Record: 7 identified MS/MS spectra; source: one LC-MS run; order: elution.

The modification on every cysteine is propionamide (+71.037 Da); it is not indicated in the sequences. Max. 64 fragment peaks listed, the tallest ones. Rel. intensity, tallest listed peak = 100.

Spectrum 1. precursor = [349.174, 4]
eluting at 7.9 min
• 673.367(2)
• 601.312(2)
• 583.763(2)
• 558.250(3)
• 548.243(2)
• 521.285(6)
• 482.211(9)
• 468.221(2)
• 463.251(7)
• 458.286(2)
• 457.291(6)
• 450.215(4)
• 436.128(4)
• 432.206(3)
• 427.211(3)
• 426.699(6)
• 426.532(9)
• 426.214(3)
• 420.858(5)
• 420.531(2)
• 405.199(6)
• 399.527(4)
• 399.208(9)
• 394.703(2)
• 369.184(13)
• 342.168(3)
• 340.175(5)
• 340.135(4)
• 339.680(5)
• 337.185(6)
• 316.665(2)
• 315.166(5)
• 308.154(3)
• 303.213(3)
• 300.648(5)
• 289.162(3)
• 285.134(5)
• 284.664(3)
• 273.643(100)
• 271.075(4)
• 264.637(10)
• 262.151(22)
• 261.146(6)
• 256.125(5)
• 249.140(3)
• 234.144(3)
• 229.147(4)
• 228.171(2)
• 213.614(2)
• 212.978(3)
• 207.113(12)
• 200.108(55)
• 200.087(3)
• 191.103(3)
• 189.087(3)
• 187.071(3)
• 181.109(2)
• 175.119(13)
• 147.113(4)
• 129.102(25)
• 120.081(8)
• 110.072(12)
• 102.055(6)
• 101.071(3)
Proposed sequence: VKADQDSEAM[Oxidation]KR
Estimated probability: 0.90
Cleavages seen: 8 of 11 | Species: Bos taurus | Precursor neutral mass: 1392.667 Da | Residues whose order the peaks leave open: D4-Q5, S7-E8, A9-M10
Assigned peaks: immonium Q at 101.071; immonium E at 102.055; y1+ at 175.119; b2+ at 228.171; y4-CH4SO++ at 229.147; y4++ at 261.146; y2+ at 303.213; y5-H2O++ at 316.665; y6-CH4SO++ at 337.185; y6++ at 369.184; y7++ at 426.699; y11+++ at 432.206; y4-CH4SO+ at 457.291; y8-NH3++ at 482.211; y4+ at 521.285; y9++ at 548.243; y10++ at 583.763; y6-CH4SO+ at 673.367

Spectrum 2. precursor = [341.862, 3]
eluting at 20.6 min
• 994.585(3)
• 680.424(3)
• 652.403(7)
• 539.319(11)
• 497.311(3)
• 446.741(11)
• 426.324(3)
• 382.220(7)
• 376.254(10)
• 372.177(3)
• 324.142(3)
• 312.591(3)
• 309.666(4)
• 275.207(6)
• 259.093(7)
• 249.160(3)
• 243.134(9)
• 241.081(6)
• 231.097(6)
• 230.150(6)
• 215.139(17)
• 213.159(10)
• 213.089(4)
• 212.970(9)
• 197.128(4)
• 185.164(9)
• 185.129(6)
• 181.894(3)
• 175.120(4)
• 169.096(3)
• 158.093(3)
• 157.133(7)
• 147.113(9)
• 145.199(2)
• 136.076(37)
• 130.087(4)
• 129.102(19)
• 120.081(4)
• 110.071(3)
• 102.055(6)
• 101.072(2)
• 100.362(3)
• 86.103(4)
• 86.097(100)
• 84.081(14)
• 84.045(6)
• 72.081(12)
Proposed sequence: LEELYTKK
Estimated probability: 0.99
Cleavages seen: 6 of 7 | Species: Bos taurus | Precursor neutral mass: 1022.564 Da | Residues whose order the peaks leave open: L1-E2
Assigned peaks: immonium E-H2O at 84.045; immonium K-NH3 at 84.081; immonium L/I at 86.097; immonium E at 102.055; y1-H2O+ at 129.102; y1-NH3+ at 130.087; immonium Y at 136.076; y1+ at 147.113; a2+ at 215.139; internal TK at 230.150; internal EE-CO at 231.097; internal EE-H2O at 241.081; b2+ at 243.134; internal EE at 259.093; y2+ at 275.207; b3+ at 372.177; y3+ at 376.254; y6-H2O++ at 382.220; y7-H2O++ at 446.741; y4+ at 539.319; y5+ at 652.403

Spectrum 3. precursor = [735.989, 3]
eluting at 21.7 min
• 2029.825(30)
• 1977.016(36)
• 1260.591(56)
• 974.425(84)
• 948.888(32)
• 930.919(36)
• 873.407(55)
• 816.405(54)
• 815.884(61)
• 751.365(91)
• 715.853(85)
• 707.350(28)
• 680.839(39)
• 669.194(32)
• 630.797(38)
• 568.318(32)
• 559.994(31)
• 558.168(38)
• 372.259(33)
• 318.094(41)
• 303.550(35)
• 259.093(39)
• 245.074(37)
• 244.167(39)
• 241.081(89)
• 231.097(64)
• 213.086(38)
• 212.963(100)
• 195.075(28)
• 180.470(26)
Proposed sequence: EESDDEAAVEEEEDEKKPK
Estimated probability: 0.99
Cleavages seen: 9 of 18 | Species: Bos taurus | Precursor neutral mass: 2204.945 Da | Residues whose order the peaks leave open: A8-V9, E10-K16, P18-K19
Assigned peaks: a2+ at 231.097; b2-H2O+ at 241.081; y2+ at 244.167; internal DE at 245.074; b2+ at 259.093; internal SDD at 318.094; y3+ at 372.259; b5-H2O+ at 558.168; y10++ at 630.797; y12-NH3++ at 707.350; y12++ at 715.853; y13++ at 751.365; y14++ at 815.884; y15++ at 873.407; y16++ at 930.919; y17++ at 974.425; y10+ at 1260.591

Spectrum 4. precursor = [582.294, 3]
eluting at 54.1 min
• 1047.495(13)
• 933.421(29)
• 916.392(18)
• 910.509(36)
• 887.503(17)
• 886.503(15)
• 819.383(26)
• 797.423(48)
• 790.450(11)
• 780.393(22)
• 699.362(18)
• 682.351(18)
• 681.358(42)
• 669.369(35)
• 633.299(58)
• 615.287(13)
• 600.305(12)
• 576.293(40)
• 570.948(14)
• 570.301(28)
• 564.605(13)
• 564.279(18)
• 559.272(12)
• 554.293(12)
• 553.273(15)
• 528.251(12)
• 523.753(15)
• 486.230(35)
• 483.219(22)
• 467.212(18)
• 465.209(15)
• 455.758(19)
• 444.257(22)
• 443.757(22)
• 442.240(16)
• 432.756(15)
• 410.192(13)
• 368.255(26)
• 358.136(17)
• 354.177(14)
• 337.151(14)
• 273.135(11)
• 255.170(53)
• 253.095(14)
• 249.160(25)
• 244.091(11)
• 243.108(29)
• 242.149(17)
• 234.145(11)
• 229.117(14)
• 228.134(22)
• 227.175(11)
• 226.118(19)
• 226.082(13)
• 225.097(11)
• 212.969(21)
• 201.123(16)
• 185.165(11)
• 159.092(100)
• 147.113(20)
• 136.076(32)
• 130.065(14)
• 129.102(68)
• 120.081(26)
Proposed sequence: ENKEVVLNWFKDHS
Estimated probability: 0.99
Cleavages seen: 9 of 13 | Species: Bos taurus | Precursor neutral mass: 1743.860 Da | Residues whose order the peaks leave open: E1-N2, K3-V5, H13-S14
Assigned peaks: immonium F at 120.081; immonium W at 159.092; internal EV-CO at 201.123; y2-H2O+ at 225.097; b2-H2O+ at 226.082; internal LN at 228.134; internal EV at 229.117; y2+ at 243.108; b2+ at 244.091; internal DH at 253.095; b3-H2O+ at 354.177; y3+ at 358.136; y6++ at 410.192; y7++ at 467.212; b4-H2O+ at 483.219; y4+ at 486.230; y8++ at 523.753; y9-H2O++ at 564.279; precursor-H2O+++ at 576.293; b5+ at 600.305; y5-H2O+ at 615.287; y5+ at 633.299; b6-H2O+ at 681.358; b6-NH3+ at 682.351; b6+ at 699.362; y6+ at 819.383; y7-NH3+ at 916.392; y7+ at 933.421

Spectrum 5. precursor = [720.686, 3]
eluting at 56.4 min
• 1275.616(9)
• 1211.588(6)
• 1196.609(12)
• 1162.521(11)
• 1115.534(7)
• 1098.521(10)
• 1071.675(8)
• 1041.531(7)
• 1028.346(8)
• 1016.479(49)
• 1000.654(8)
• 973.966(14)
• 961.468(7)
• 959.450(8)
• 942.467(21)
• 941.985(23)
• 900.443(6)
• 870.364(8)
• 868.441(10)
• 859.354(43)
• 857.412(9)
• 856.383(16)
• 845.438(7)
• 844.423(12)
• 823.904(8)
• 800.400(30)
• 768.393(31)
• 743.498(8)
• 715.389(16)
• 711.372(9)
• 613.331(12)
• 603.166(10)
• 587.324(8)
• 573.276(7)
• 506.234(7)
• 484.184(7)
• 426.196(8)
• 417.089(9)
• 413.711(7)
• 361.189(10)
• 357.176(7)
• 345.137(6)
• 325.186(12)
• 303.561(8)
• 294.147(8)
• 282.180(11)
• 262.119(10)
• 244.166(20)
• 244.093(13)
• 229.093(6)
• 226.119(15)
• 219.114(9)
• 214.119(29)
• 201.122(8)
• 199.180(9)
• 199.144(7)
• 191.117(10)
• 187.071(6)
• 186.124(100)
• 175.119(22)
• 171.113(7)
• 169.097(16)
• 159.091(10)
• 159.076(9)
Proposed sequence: NVFAEPQVLHNDLIM[Oxidation]EM[Oxidation]K
Estimated probability: 0.90
Cleavages seen: 6 of 17 | Species: Bos taurus | Precursor neutral mass: 2159.036 Da | Residues whose order the peaks leave open: N1-V2, A4-E5, P6-V8, H10-E16, M17-K18
Assigned peaks: a2+ at 186.124; b2+ at 214.119; y2+ at 294.147; internal PQV at 325.186; b3+ at 361.189; internal AEPQ at 426.196; y13++ at 800.400; y15-CH4SO++ at 868.441; y15++ at 900.443; y8-CH4SO+ at 961.468; y16++ at 973.966; y9-CH4SO+ at 1098.521; y9+ at 1162.521; y10+ at 1275.616

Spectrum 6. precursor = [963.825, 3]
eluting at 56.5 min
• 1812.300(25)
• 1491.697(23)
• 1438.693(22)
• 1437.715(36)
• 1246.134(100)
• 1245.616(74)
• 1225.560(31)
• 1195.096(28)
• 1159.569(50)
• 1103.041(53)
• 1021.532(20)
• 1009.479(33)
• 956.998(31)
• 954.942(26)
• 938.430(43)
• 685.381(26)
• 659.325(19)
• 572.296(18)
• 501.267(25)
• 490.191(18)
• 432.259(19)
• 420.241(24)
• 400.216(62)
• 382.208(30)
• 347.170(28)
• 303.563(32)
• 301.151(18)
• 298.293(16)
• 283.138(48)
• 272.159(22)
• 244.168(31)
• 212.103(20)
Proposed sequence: GDKVTALYEGFTVQNEANKYQLSVSK
Estimated probability: 0.90
Cleavages seen: 8 of 25 | Species: Bos taurus | Precursor neutral mass: 2888.453 Da | Residues whose order the peaks leave open: G1-K3, G10-L22, S23-K26
Assigned peaks: internal VTA at 272.159; b3-H2O+ at 283.138; b3+ at 301.151; b4-H2O+ at 382.208; b4+ at 400.216; y4+ at 420.241; b5+ at 501.267; b6+ at 572.296; b7+ at 685.381; y17++ at 956.998; y18++ at 1021.532; y19++ at 1103.041; y20++ at 1159.569; y21++ at 1195.096; y22++ at 1245.616

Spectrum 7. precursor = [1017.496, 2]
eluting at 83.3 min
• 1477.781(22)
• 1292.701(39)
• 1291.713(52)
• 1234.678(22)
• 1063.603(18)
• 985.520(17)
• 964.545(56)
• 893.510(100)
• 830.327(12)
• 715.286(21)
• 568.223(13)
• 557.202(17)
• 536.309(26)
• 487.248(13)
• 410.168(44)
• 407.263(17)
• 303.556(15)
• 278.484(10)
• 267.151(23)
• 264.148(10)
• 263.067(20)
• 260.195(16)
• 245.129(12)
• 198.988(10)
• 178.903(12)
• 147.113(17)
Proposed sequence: FFDM[Oxidation]WGGNVAPFIEFLK
Estimated probability: 0.99
Cleavages seen: 11 of 16 | Species: Bos taurus | Precursor neutral mass: 2032.977 Da | Residues whose order the peaks leave open: F1-D3, G7-N8, P11-I13
Assigned peaks: y1+ at 147.113; internal PF at 245.129; y2+ at 260.195; internal DM[Oxidation] at 263.067; a2+ at 267.151; y3+ at 407.263; b3+ at 410.168; y4+ at 536.309; b4+ at 557.202; y7+ at 893.510; y8+ at 964.545; y9+ at 1063.603; y11+ at 1234.678; y12+ at 1291.713; y13+ at 1477.781

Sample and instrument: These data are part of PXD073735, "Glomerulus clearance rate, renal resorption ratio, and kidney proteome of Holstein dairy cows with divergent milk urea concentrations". Biological source: Bos taurus. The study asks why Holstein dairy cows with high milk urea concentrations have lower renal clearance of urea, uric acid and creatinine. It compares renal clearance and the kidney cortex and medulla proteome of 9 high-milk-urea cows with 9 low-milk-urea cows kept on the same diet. Proteolytic enzyme: trypsin. Analysis was carried out on Q Exactive HF.